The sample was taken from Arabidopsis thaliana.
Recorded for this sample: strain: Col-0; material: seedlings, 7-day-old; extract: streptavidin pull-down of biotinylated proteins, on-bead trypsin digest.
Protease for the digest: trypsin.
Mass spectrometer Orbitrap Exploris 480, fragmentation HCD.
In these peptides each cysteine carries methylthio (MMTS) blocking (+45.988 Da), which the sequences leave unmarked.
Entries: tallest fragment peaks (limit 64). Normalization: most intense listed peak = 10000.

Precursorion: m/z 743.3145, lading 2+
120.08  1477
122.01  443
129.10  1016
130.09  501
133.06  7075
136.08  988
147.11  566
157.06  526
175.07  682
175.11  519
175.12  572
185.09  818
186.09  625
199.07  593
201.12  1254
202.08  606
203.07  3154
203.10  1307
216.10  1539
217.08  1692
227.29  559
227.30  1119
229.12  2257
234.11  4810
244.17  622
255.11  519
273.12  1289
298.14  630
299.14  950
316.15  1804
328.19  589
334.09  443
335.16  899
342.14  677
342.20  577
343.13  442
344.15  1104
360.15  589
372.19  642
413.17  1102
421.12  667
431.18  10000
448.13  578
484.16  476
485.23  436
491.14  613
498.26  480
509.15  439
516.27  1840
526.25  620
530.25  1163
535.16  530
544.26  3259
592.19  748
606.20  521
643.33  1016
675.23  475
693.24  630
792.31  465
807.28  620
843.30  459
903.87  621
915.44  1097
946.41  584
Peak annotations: 133.06 -> y1 +N, 234.11 -> y2 +T, 335.16 -> y3 +T, 484.16 -> y4 +C, 843.30 -> y8, 203.07 -> b2 +SD, 316.15 -> b3 +L, 431.18 -> b4 +D, 544.26 -> b5 +I, 643.33 -> b6 +V, 915.44 -> b9 +SNA, 216.10 -> y2-H2O, 217.08 -> y2-NH3, 298.14 -> b3-H2O, 413.17 -> b4-H2O, 526.25 -> b5-H2O, 175.07 -> a2, 516.27 -> a5, 175.11 -> TT-CO internal, 185.09 -> TT-H2O internal, 186.09 -> NA internal, 201.12 -> DL-CO internal, 202.08 -> SN internal, 203.10 -> TT internal, 229.12 -> DL internal, 255.11 -> SNA-H2O internal, 273.12 -> SNA internal, 328.19 -> DIV internal, 342.20 -> LDI internal, 344.15 -> DLD internal, 360.15 -> SNAS internal, 372.19 -> VSNA internal
Best candidate: SDLDIVSNASCTTN
Probability: 99%
Runners-up: none in contention
Formula: C57H96N16O26S2
Mass error: +1.4 ppm
Matched intensity: 72%
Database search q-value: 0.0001
Precursor neutral mass: 1484.614 Da
Cleavage: one end was not made by the enzyme
Order not shown by the fragments: S1-D2, S7-A9